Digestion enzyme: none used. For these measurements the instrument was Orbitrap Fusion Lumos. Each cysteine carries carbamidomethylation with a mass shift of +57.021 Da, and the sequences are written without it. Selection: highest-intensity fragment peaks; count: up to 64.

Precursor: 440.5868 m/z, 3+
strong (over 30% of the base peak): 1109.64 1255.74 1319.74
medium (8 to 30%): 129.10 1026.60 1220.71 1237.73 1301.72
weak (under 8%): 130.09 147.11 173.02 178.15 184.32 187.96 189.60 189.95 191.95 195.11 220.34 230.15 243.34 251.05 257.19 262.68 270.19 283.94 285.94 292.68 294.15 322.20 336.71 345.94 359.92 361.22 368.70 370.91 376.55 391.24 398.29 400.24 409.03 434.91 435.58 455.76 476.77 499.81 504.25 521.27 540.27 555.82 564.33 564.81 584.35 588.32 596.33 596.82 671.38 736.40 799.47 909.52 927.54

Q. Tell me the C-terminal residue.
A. Lysine, written K.

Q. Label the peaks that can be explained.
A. 147.11: y1 +K; 294.15: y2 +M(+15.99); 521.27: y4 +QV; 736.40: y6 +SK; 368.70: y6(2+); 270.19: b2 +RL; 398.29: b3 +K; 584.35: b5 +GE; 292.68: b5(2+); 671.38: b6 +S; 799.47: b7 +K; 400.24: b7(2+); 927.54: b8 +Q; 1026.60: b9 +V; 129.10: y1-H2O; 130.09: y1-NH3; 230.15: y2-CH4SO; 504.25: y4-NH3; 336.71: y6-CH4SO(2+); 391.24: b7-H2O(2+); 909.52: b8-H2O; 1109.64: b10-CH4SO; 434.91: precursor-NH3(3+); 1319.74: precursor

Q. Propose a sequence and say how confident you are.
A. RLKGESKQVM(+15.99)K
Assignment confidence: secure
Other candidates: nothing close

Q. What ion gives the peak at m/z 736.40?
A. mz=736.40; ion=y6; description=the last 6 residues (SKQVMK), charge 1+

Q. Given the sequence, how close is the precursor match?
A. The error is -0.4 ppm, given a calculated m/z of 440.5870.

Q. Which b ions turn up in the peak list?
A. b2, b3, b5, b6, b7, b8 and b9.